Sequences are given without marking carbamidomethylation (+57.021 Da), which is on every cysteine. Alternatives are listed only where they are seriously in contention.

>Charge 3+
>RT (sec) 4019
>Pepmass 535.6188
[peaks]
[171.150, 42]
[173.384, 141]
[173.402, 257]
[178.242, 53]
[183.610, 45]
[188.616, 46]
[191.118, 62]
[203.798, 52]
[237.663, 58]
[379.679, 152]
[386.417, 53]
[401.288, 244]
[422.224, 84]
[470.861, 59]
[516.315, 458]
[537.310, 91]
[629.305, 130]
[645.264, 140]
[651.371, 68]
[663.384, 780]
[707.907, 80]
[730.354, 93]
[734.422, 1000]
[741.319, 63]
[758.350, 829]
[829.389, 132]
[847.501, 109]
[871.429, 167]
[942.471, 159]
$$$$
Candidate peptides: {"ISHYQEIAFDLLR": "99%"}
PTMs: none; Matched intensity: 74%; Backbone bonds with an ion: 6 of 12; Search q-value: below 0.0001; Observed mass: 1603.835 Da; Residues whose order the peaks leave open: I1-Q5, L11-R13
Marked peaks: 379.679 is b6 2+; 401.288 is y3; 516.315 is y4; 629.305 is b5; 663.384 is y5; 730.354 is a6; 734.422 is y6; 741.319 is b6-NH3; 758.350 is b6; 847.501 is y7; 871.429 is b7; 942.471 is b8

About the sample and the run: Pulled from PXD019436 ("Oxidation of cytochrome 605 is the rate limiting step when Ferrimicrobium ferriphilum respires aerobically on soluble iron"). Species of origin: Ferrimicrobium acidiphilum DSM 19497. Sample details: run type: fraction series; strain: DSM 19497; material: cells; fraction: basic reverse phase fraction 01. The enzyme used for digestion was trypsin. These are HCD spectra acquired on Orbitrap Fusion.